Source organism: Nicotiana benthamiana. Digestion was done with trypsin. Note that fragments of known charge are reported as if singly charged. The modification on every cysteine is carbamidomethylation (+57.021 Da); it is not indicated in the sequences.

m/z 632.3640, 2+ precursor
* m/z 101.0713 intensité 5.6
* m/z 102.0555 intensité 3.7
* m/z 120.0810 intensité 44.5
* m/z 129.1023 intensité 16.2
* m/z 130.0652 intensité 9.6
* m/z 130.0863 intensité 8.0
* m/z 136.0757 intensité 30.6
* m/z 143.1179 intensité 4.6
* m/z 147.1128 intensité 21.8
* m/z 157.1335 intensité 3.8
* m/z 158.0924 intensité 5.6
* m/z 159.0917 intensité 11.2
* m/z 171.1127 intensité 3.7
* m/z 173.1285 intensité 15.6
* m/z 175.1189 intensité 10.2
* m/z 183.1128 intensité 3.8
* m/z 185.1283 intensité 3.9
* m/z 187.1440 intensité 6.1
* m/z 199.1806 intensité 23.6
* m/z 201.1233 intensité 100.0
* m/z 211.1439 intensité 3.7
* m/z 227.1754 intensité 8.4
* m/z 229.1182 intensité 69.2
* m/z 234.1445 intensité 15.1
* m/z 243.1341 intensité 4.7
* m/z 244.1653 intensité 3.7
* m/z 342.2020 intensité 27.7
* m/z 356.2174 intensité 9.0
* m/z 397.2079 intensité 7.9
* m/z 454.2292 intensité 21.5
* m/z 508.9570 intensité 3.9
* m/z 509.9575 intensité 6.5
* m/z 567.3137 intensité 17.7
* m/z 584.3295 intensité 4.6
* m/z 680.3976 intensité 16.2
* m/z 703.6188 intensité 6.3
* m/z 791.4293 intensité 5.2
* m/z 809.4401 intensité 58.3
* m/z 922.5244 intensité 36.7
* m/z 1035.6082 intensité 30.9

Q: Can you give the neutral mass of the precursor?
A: Evaluating 2 × (m/z − 1.00728) gives 1262.713 Da.

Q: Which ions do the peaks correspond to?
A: 147.1128 -> y1 +K, 234.1445 -> y2 +S, 397.2079 -> y3 +Y, 454.2292 -> y4 +G, 567.3137 -> y5 +L, 680.3976 -> y6 +I, 809.4401 -> y7 +E, 922.5244 -> y8 +I, 1035.6082 -> y9 +L, 229.1182 -> b2 +DI, 342.2020 -> b3 +L, 584.3295 -> b5 +IE, 129.1023 -> y1-H2O, 130.0863 -> y1-NH3, 791.4293 -> y7-H2O, 201.1233 -> a2, 143.1179 -> int LG-CO, 171.1127 -> int LG, 199.1806 -> int IL-CO, 227.1754 -> int IL, 243.1341 -> int IE, 356.2174 -> int LIE, 102.0555 -> immonium E, 136.0757 -> immonium Y

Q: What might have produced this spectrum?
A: DILIEILGYSK
Posterior probability: 0.99
Could also be: none found

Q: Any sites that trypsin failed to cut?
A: Missed cleavages: none.